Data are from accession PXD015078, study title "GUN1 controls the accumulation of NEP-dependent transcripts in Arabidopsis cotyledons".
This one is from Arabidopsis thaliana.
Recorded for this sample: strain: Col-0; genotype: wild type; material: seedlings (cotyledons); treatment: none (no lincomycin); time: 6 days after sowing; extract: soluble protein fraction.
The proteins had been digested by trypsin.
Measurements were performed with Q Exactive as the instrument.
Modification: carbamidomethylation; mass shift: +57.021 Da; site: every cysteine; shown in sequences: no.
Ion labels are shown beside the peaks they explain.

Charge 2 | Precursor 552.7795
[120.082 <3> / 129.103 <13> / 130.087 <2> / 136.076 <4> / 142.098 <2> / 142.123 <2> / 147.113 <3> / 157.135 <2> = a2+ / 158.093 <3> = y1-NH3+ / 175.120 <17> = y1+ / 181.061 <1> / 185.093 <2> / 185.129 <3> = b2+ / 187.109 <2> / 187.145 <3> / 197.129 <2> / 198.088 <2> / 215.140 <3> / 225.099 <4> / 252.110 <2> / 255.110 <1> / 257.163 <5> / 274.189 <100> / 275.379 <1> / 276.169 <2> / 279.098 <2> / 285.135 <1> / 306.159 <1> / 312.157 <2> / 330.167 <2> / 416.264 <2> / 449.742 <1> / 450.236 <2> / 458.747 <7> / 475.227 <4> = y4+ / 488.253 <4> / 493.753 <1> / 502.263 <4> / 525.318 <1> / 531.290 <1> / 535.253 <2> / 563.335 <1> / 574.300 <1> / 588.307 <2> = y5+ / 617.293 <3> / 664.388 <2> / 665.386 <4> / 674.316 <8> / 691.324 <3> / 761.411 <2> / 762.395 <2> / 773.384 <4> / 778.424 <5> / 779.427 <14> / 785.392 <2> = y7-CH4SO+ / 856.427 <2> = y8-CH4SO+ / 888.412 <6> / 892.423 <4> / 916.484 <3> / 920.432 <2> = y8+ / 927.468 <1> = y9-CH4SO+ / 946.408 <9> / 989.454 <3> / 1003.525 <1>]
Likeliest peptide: IAANM(+15.99)IGQDR
Chance of being right: 90%
PTMs: oxidation on M5 | Theoretical neutral mass: 1103.5393 Da | Mass error: +4.6 ppm | Share of listed intensity explained: 12% | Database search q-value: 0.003